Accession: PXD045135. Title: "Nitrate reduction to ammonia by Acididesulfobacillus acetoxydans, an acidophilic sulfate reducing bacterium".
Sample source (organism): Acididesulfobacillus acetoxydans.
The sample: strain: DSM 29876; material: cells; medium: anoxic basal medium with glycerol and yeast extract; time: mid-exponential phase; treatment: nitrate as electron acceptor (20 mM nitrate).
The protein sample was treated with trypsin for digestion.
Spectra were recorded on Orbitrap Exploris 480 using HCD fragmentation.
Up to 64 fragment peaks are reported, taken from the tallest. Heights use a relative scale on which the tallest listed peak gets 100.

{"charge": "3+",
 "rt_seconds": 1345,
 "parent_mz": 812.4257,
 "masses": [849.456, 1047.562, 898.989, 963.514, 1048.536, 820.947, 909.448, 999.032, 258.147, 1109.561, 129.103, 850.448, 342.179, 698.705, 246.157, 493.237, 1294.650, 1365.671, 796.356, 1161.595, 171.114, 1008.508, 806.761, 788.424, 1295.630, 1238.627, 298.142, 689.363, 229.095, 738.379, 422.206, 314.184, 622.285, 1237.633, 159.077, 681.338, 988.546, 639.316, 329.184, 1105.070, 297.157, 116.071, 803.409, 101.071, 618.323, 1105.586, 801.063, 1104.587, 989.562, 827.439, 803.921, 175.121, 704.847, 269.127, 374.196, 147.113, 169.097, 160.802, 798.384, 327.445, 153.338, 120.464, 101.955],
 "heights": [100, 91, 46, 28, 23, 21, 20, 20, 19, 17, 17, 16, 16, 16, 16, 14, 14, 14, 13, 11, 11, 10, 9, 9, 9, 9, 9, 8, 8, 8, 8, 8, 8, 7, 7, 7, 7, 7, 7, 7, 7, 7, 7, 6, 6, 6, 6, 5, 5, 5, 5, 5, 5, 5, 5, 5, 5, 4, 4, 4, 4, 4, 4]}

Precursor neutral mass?
2434.255 Da, obtained as 3 × (m/z − 1.00728).

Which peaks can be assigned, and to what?
m/z 175.121: y1
m/z 246.157: y2
m/z 618.323: y6
m/z 689.363: y7
m/z 788.424: y8
m/z 988.546: y10
m/z 820.947: y16^2+
m/z 849.456: y17^2+
m/z 898.989: y18^2+
m/z 963.514: y19^2+
m/z 999.032: y20^2+
m/z 1047.562: y21^2+
m/z 1104.587: y22^2+
m/z 1161.595: y24^2+
m/z 171.114: b2
m/z 342.179: b4
m/z 639.316: b7
m/z 738.379: b8
m/z 422.206: b5-NH3
m/z 493.237: b6-NH3
m/z 622.285: b7-NH3
m/z 314.184: a4
m/z 806.761: prec-NH3^3+
m/z 169.097: int PA
m/z 229.095: int GGN
m/z 269.127: int GNP
m/z 298.142: int PAE
m/z 101.071: Q immonium

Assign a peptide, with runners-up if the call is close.
LGGNPAEVGPGQRVDTVVAVGTDAR - highly likely, 90%
Probably co-isolated: SAVAGGATVIDNSSAFR/2 at m/z 811.92, with b2 159.077, b3 258.147, b4 329.184, y6 681.338, y8 909.448, y10 1109.561, y12 1237.633, y13 1294.650